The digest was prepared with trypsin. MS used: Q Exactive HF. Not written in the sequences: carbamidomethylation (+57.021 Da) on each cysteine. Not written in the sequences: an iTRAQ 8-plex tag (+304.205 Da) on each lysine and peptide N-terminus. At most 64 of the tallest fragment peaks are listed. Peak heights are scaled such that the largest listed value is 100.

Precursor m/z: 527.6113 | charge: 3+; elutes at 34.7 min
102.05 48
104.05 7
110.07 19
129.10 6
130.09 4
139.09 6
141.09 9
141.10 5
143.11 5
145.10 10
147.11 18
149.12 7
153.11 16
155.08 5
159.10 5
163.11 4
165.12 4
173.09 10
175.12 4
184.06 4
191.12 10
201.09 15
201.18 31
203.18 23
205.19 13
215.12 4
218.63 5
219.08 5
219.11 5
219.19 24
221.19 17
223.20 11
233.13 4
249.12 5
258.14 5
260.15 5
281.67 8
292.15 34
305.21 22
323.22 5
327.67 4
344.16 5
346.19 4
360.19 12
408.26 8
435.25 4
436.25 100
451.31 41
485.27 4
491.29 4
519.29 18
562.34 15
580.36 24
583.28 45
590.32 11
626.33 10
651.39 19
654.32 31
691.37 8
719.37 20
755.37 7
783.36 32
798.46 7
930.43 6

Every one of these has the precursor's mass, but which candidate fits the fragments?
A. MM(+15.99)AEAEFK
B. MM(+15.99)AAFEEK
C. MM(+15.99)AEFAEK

Option C: MM(+15.99)AEFAEK.

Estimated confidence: very strong
Labelled peaks: 102.05 imm. E, 104.05 imm. M, 305.21 cleaved tag, 408.26 a1, 436.25 b1, 451.31 y1, 519.29 b2-CH4SO, 562.34 y2-H2O, 580.36 y2, 583.28 b2, 590.32 b3-CH4SO, 626.33 a3, 651.39 y3, 654.32 b3, 719.37 b4-CH4SO, 755.37 a4, 783.36 b4, 798.46 y4, 930.43 b5